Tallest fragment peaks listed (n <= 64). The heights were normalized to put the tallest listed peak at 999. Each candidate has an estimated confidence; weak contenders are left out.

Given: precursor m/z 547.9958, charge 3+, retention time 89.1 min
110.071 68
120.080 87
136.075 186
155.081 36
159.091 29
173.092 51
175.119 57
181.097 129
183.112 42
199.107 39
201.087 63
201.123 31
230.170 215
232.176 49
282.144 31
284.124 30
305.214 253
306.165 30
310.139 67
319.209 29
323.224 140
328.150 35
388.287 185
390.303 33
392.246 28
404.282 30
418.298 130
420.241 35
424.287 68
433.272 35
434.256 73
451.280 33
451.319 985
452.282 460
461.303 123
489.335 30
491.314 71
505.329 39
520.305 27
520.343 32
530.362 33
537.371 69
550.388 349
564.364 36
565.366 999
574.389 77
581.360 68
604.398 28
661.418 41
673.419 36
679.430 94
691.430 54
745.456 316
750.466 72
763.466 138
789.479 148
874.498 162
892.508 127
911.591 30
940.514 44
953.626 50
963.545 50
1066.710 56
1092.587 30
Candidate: (+304.21)-FLPTEAEVK(+304.21)
Confidence: near certain
Formula: C64[13C]14H126N12[15N]4O21
Precursor mass error: +1.3 ppm
Cleavages seen: 7 of 8
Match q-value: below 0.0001
Protein: Formin-like protein 3 (Fmnl3, Q6ZPF4)
Observed mass: 1640.966 Da
Order taken from the database: P3-T4
Assignments: 451.319 [y1 +K(+304.21)], 550.388 [y2 +V], 679.430 [y3 +E], 750.466 [y4 +A], 452.282 [b1 +(+304.21)-F], 565.366 [b2 +L], 763.466 [b4 +PT], 892.508 [b5 +E], 963.545 [b6 +A], 1092.587 [b7 +E], 661.418 [y3-H2O], 745.456 [b4-H2O], 874.498 [b5-H2O], 424.287 [a1], 537.371 [a2], 173.092 [internal-EA-CO], 181.097 [internal-PT-H2O], 199.107 [internal-PT], 201.087 [internal-EA], 310.139 [internal-PTE-H2O], 328.150 [internal-PTE], 120.080 [immonium F], 305.214 [cleaved tag]

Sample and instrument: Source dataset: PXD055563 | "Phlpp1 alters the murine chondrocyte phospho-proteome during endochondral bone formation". Sampled organism(s): Mus musculus. Recorded for this sample: material: chondrocytes; extract: total protein (unenriched); fraction: 09. Protease used: trypsin. Measured on Orbitrap Fusion Lumos.